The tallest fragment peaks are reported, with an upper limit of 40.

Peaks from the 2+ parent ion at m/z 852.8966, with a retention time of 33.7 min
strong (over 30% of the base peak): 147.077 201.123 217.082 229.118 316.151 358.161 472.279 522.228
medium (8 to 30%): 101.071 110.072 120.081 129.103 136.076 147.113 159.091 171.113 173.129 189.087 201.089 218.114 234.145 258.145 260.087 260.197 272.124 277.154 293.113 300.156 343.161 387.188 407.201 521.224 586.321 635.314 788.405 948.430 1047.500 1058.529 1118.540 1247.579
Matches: {"SEVAAEAVC(cam)AMNPDLK": 0.99}
Modifications: carbamidomethylation on C9
Monoisotopic mass: 1703.7859 Da
Precursor mass error: -4.2 ppm
Explained intensity: 41%
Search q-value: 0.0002
Protein match: Ubiquitin-activating enzyme E1 1 (UBA1, P22515)
Stretches of unproven order: S1-E2, A10-M11, P13-D14
Peak identities: 129.103 y1-H2O, 147.113 y1, 189.087 a2, 217.082 b2, 260.197 y2, 272.124 AAE internal, 300.156 EVA internal, 316.151 b3, 343.161 AAEA internal, 387.188 b4, 472.279 y4, 586.321 y5, 788.405 y7, 948.430 y8, 1047.500 y9, 1118.540 y10, 1247.579 y11

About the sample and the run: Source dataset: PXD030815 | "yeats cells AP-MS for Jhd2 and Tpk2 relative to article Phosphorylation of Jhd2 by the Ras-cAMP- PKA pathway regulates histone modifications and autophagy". Sampled organism(s): Saccharomyces cerevisiae. Sample details: material: affinity-purified protein complexes from cell lysate; medium: YPD rich medium; time: grown to OD600 1.0; extract: anti-FLAG or IgG bead affinity purification, on-bead trypsin digest. Protease for the digest: trypsin. MS instrument: Q Exactive HF | fragmentation: HCD.